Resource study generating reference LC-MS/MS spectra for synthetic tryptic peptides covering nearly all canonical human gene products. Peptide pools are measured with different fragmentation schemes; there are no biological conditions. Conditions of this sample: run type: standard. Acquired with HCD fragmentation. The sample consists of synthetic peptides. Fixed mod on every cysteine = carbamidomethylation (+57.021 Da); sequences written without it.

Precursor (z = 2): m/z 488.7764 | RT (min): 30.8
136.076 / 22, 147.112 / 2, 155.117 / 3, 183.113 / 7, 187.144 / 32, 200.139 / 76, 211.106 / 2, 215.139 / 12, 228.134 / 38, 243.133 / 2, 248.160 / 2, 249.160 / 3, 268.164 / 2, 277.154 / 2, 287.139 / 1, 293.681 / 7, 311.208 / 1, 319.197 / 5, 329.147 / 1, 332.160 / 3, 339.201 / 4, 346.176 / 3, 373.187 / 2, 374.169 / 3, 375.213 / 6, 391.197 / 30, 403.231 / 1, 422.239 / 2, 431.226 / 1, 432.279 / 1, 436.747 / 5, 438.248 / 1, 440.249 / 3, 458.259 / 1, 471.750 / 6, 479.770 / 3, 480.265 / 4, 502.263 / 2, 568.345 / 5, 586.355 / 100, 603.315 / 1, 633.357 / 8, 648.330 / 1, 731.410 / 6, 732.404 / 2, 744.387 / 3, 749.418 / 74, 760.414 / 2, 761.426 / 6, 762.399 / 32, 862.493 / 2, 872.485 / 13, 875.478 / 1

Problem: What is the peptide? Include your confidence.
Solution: NLYPGIATK
Confidence: 0.99
Other possibilities: n/a

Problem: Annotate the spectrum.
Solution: imm(Y) at 136.076, y1 at 147.112, a2 at 200.139, b2-NH3 at 211.106, b2 at 228.134, y2 at 248.160, internal LY-CO at 249.160, internal PGI at 268.164, internal LY at 277.154, y6 2+ at 293.681, y3 at 319.197, internal PGIA at 339.201, b3-H2O at 373.187, b3-NH3 at 374.169, y7 2+ at 375.213, b3 at 391.197, internal LYPG at 431.226, y4 at 432.279, internal PGIAT at 440.249, parent-H2O 2+ at 479.770, parent-NH3 2+ at 480.265, y6-H2O at 568.345, y6 at 586.355, y7-H2O at 731.410, y7 at 749.418

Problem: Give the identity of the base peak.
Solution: m/z 586.355 corresponds to y6, i.e. the last 6 residues (PGIATK), charge 1+.